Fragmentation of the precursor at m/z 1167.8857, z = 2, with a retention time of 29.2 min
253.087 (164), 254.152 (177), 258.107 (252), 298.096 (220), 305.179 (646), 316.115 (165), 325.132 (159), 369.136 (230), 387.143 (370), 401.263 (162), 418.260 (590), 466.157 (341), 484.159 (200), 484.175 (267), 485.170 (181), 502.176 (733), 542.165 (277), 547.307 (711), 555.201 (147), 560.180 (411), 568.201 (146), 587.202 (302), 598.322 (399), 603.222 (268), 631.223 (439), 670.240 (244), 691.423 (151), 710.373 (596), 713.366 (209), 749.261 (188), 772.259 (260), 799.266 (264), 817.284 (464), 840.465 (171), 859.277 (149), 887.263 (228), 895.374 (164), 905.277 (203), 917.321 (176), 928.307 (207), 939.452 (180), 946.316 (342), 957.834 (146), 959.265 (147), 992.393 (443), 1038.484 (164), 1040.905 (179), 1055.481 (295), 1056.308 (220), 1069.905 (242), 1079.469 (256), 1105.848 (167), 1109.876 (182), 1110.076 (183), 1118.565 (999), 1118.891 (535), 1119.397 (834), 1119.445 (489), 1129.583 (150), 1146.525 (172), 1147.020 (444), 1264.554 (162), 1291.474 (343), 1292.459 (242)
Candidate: AGEEDEGEEDS[Phospho]DS[Phospho]DYEISAK (highly likely)
Modified residues: phosphorylation on S11 and phosphorylation on S13 | Elemental formula: C86H129N21O51P2 | Error: -2.3 ppm | Intensity explained: 48% | Bond coverage: 11 of 19 | Organism: Homo sapiens | Neutral mass: 2333.757 Da
Fragment annotation:
b3: 258.107
y3: 305.179
int GEE: 316.115
b4-H2O: 369.136
b4: 387.143
y4: 418.260
b5-H2O: 484.175
b5: 502.176
y5: 547.307
a6: 603.222
b6: 631.223
b7-H2O: 670.240
y6: 710.373
b8-H2O: 799.266
b8: 817.284
y15^2+: 917.321
b9-H2O: 928.307
b9: 946.316
y8: 992.393
prec-H3PO4^2+: 1118.891
prec-H3PO4^2+ isotope: 1119.397
y11-H3PO4: 1291.474

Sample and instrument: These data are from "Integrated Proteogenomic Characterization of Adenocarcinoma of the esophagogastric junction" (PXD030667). Species: Homo sapiens. The sample was digested using trypsin. Source instrument: autoflex.